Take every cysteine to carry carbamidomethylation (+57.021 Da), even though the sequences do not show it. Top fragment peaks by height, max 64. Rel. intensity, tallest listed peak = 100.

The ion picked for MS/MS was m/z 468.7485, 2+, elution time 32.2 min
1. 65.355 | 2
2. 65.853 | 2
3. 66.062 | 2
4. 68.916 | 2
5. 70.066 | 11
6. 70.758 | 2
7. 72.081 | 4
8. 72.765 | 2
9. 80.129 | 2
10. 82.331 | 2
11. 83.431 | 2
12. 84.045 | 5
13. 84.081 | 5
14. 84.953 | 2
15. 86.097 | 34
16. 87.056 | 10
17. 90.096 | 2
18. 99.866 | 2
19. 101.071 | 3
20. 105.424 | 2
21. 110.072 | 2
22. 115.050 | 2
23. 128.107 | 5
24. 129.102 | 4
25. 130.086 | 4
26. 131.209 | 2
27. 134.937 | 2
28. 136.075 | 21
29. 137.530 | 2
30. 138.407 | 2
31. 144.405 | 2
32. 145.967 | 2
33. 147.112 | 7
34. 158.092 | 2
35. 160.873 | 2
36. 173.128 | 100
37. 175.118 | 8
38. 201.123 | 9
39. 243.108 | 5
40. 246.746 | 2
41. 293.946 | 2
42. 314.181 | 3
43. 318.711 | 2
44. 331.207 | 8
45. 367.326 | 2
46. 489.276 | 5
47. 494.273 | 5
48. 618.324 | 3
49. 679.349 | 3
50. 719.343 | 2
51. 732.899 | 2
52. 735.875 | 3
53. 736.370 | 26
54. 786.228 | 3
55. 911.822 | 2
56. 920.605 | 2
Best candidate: SLGGQYGVR
Posterior probability: 98%
Could also be: none found
Share of listed intensity explained: 71%; Bond coverage: 5 of 8; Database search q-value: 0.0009; Source protein: Protein disulfide-isomerase A6 (PDIA6, A0A671WDS1); Position in protein: 91-99; Organism: Sparus aurata; Neutral mass: 935.482 Da
What each peak is: 72.08 (V immonium); 84.05 (Q-NH3 immonium); 86.10 (L/I immonium); 87.06 (internal GG-CO); 101.07 (Q immonium); 115.05 (internal GG); 136.08 (Y immonium); 158.09 (y1-NH3); 173.13 (a2); 175.12 (y1); 201.12 (b2); 243.11 (internal GGQ); 314.18 (y3-NH3); 331.21 (y3); 494.27 (y4); 679.35 (y6); 719.34 (y7-NH3); 736.37 (y7)

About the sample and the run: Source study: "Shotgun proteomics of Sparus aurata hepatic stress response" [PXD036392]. Origin (species): Sparus aurata. Recorded for this sample: material: liver; trial: overcrowding; time: 54 days. The enzyme used for digestion was trypsin. The measurements were made on Q Exactive.